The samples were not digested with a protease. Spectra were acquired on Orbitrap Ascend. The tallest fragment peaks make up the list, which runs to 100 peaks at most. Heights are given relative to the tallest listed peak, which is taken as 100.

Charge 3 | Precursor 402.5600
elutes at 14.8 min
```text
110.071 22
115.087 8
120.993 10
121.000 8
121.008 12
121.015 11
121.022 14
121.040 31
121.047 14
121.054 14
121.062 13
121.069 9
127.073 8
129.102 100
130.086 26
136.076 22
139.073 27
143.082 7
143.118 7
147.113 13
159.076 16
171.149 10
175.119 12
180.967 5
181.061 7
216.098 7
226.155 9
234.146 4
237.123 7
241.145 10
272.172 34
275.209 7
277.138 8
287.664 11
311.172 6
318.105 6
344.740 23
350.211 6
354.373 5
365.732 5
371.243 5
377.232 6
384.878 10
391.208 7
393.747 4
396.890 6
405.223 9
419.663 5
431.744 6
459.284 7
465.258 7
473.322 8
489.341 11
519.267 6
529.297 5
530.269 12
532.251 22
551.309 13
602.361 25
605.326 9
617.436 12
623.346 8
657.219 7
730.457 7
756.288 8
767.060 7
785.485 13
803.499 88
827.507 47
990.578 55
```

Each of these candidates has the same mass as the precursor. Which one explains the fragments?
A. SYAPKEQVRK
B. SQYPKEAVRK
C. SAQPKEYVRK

Final answer: B, SQYPKEAVRK. Tally of matched b and y ions: 1 for A, 8 for B and 2 for C.

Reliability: confident, 99%
Fragment assignments: 129.10 = y1-H2O+, 990.58 = y8+, 827.51 = y7+, 130.09 = y1-NH3+, 602.36 = y5+, 136.08 = immonium Y, 551.31 = y9-NH3++, 147.11 = y1+, 473.32 = y4+, 730.46 = y6+, 216.10 = b2+, 365.73 = y6++